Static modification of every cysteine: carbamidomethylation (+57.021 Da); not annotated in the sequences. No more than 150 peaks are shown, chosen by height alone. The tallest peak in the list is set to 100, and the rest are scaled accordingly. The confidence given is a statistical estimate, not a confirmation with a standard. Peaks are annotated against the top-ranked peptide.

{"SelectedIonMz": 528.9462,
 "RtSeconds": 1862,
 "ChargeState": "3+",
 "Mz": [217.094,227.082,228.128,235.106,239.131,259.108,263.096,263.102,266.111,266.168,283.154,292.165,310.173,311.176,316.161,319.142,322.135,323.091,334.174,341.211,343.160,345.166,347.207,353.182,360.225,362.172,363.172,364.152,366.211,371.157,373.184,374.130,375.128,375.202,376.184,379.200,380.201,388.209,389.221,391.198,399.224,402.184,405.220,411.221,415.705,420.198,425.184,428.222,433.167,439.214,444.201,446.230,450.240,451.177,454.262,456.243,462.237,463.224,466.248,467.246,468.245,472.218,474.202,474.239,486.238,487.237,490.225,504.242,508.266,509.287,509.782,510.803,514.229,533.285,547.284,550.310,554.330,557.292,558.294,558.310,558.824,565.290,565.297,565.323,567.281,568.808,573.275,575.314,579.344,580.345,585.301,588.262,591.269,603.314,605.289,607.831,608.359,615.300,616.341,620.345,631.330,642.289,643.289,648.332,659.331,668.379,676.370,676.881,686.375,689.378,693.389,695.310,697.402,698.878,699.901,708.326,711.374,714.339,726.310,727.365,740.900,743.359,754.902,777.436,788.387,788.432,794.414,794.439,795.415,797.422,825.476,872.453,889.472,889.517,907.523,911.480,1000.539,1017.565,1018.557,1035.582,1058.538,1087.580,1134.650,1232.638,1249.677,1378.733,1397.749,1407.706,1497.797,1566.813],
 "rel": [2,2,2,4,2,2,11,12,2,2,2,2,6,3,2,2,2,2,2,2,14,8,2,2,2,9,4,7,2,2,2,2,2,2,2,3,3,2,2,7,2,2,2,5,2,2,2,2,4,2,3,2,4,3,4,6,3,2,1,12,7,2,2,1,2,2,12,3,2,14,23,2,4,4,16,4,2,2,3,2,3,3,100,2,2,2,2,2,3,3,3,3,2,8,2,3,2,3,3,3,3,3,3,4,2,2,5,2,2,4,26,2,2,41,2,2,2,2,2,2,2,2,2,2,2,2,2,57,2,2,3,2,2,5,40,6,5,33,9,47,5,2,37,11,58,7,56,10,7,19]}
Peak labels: 310.173 [y2 +YK]; 411.221 [y3 +T]; 565.297 [y5 +PG]; 283.154 [y5++]; 693.389 [y6 +K]; 794.439 [y7 +T]; 907.523 [y8 +L]; 454.262 [y8++]; 1035.582 [y9 +Q]; 1134.650 [y10 +V]; 1249.677 [y11 +D]; 698.878 [y12++ +F]; 1497.797 [y13 +T]; 451.177 [b4]; 292.165 [y2-H2O]; 450.240 [y4-H2O]; 547.284 [y5-H2O]; 676.370 [y6-NH3]; 889.517 [y8-H2O]; 1017.565 [y9-H2O]; 509.287 [y9-H2O++]; 509.782 [y9-NH3++]; 558.824 [y10-H2O++]; 1232.638 [y11-NH3]; 616.341 [y11-H2O++]; 1378.733 [y12-H2O]; 433.167 [b4-H2O]; 235.106 [internal-FD-CO]; 263.102 [internal-FD]; 343.160 [internal-DVQ]; 362.172 [internal-FDV]; 364.152 [internal-TFD]; 456.243 [internal-DVQL]; 490.225 [internal-FDVQ]; 363.172 [internal-FDV M+1]
Likeliest peptide: STFDVQLTKPGTYK (99%)
Formula: C72H113N17O23
Theoretical neutral mass: 1583.8195 Da
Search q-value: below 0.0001
Observed mass: 1583.817 Da
Order not shown by the fragments: P10-G11, Y13-K14

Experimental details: Biological source: Caulobacter vibrioides NA1000. Conditions of this sample: strain: NA1000; material: whole cells. Peptides were generated by digestion with trypsin. Instrument used: timsTOF Pro.